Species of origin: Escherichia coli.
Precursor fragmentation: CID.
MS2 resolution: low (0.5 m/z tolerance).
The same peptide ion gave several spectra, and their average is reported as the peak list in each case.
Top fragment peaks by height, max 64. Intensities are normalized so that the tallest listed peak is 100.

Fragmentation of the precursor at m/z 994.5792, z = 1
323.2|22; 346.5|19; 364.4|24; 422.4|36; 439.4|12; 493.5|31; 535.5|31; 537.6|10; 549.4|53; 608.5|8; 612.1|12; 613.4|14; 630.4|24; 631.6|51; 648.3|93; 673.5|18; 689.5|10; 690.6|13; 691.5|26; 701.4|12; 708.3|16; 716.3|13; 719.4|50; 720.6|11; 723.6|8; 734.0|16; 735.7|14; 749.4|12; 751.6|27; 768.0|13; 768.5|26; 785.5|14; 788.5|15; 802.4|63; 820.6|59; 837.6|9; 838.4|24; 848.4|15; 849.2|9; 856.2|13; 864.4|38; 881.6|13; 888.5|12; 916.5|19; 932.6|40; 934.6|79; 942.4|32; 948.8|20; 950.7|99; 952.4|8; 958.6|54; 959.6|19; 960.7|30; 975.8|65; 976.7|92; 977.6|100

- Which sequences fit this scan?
  1. LIHGQVATR	0.99

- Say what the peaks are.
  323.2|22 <?>; 346.5|19 <?>; 364.4|24 <b3>; 422.4|36 <?>; 439.4|12 <?>; 493.5|31 <?>; 535.5|31 <?>; 537.6|10 <?>; 549.4|53 <b5>; 608.5|8 <?>; 612.1|12 <?>; 613.4|14 <y6-H2O>; 630.4|24 <b6-H2O>; 631.6|51 <y6>; 648.3|93 <b6>; 673.5|18 <?>; 689.5|10 <?>; 690.6|13 <?>; 691.5|26 <a7>; 701.4|12 <b7-H2O>; 708.3|16 <?>; 716.3|13 <?>; 719.4|50 <b7>; 720.6|11 <b7 M+1>; 723.6|8 <?>; 734.0|16 <?>; 735.7|14 <?>; 749.4|12 <?>; 751.6|27 <?>; 768.0|13 <?>; 768.5|26 <y7>; 785.5|14 <?>; 788.5|15 <?>; 802.4|63 <b8-H2O>; 820.6|59 <b8>; 837.6|9 <?>; 838.4|24 <?>; 848.4|15 <?>; 849.2|9 <?>; 856.2|13 <?>; 864.4|38 <?>; 881.6|13 <y8>; 888.5|12 <?>; 916.5|19 <?>; 932.6|40 <?>; 934.6|79 <?>; 942.4|32 <?>; 948.8|20 <?>; 950.7|99 <?>; 952.4|8 <?>; 958.6|54 <?>; 959.6|19 <?>; 960.7|30 <?>; 975.8|65 <?>; 976.7|92 <prec-H2O>; 977.6|100 <?>